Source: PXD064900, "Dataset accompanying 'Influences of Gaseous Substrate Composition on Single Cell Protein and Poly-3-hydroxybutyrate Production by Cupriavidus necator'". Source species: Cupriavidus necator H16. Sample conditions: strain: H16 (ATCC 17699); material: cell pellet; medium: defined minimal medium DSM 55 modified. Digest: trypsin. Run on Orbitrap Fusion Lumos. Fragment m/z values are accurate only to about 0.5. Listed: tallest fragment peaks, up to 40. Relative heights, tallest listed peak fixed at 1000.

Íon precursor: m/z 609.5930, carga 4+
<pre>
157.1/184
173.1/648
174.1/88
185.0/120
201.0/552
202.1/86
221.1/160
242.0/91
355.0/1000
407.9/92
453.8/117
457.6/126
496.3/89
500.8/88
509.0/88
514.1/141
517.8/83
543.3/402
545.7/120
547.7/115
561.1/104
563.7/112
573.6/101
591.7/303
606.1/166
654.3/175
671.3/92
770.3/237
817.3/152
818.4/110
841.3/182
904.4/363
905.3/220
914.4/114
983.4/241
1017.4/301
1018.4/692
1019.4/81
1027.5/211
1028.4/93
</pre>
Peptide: ALSAKDAQELLAIQAAAVQPVAEK (0.90)
Modified residues: none
Formula: C107H183N29O35
Calculated mass: 2434.3431 Da
Explained intensity: 27%
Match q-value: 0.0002
Observed mass: 2434.343 Da
Order taken from the database: A1-L2, S3-E9, L11-A12, I13-Q14, P20-K24
Assignments: 543.3: y5, 983.4: y10, 770.3: y7, 1027.5: b10, 157.1: a2, 841.3: y8, 606.1: b12++, 514.1: b10++, 457.6: b9++, 185.0: b2, 914.4: b9, 1028.4: b10 M+1, 671.3: y6